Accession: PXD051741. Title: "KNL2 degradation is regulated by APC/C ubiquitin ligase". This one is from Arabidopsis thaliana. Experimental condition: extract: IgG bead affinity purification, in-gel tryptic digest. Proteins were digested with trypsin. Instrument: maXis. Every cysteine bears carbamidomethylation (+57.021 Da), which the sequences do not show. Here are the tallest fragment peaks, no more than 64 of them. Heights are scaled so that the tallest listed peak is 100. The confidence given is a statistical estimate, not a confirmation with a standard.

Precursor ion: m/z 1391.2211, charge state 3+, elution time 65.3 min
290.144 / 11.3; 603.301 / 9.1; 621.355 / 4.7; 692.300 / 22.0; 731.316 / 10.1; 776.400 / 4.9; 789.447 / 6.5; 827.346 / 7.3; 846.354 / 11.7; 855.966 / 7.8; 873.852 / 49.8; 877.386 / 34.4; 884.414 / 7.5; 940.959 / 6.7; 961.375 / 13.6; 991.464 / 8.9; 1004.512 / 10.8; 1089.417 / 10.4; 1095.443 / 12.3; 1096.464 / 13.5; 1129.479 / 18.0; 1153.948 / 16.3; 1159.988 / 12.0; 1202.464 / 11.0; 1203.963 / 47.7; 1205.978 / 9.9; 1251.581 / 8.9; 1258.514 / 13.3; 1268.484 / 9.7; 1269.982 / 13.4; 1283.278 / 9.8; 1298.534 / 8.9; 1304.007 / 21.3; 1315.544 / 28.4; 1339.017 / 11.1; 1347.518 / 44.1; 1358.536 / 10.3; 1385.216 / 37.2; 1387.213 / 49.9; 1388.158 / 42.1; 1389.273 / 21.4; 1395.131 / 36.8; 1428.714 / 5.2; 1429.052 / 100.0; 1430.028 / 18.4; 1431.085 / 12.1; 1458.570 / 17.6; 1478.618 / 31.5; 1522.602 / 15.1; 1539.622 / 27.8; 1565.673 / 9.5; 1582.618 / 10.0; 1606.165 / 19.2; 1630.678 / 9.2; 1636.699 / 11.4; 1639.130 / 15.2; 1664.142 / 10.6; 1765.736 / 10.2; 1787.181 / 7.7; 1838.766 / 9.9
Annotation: {"y2": 290.144, "y5": 692.300, "y7": 877.386, "y9": 1095.443, "y10": 1258.514, "y15²⁺": 873.852, "y21²⁺": 1203.963, "y22²⁺": 1268.484, "y23²⁺": 1304.007, "y24²⁺": 1347.518, "y25²⁺": 1429.052, "y28²⁺": 1606.165, "b6": 731.316, "b7": 846.354, "b8": 961.375, "b10": 1129.479, "b11": 1315.544, "b12": 1478.618, "b14": 1636.699, "b15": 1765.736, "y24-NH3²⁺": 1339.017, "precursor-H2O³⁺": 1385.216}
Putative peptide: MLEDIEDDPAWYSAETEDEDAGETSNYSMGQECLDR (confidence 90%)
Molecular formula: C171H251N43O73S3 | Calculated mass: 4170.6412 Da | Error: +0.1 ppm | Bonds covered: 15 of 35 | Neutral mass: 4170.641 Da